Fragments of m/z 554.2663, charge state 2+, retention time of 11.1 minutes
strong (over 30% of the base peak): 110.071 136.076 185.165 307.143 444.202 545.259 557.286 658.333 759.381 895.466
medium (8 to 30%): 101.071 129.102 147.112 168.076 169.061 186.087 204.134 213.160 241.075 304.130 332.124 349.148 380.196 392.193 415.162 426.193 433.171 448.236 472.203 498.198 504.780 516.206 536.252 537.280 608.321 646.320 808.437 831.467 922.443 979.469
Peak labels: y1 +K 147.112 | y2 +G 204.134 | y3 +C 307.143 | y4 +H 444.202 | y5 +I 557.286 | y6 +T 658.333 | y7 +T 759.381 | y7++ 380.196 | y8 +Y 922.443 | y9 +G 979.469 | b2 +QG 186.087 | b3 +Y 349.148 | y1-H2O 129.102 | y4-H2O 426.193 | b2-H2O 168.076 | b2-NH3 169.061 | b3-NH3 332.124 | b4-NH3 433.171 | b6-H2O 646.320 | b7-H2O++ 392.193 | b9-H2O++ 472.203 | a1 101.071 | precursor-H2O++ 545.259 | internal HC 241.075 | H immonium 110.071 | Y immonium 136.076
Possible peptides:
1. QGYTTIHCGK | very high
Formula: C47H74N14O15S
Monoisotopic mass: 1106.5179 Da
Mass error: +0.2 ppm
Backbone bonds with an ion: 9 of 9
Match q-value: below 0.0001
Protein's organism: Akkermansia muciniphila
Order not shown by the fragments: none
Likely also present: VLSSLASM[+15.9949]KR/2 at m/z 554.31, with b2 213.160 | y4 537.280 | y5 608.321 | y7 808.437 | y8 895.466

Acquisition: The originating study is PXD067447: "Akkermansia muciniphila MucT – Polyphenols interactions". This sample is of Akkermansia muciniphila ATCC BAA-835 origin. Experimental condition: strain: MucT (ATCC BAA-835); material: cells; medium: basal medium; treatment: vehicle control; time: 21 h. The proteins had been digested by trypsin. Instrument: Orbitrap Exploris 480 (fragmentation by HCD).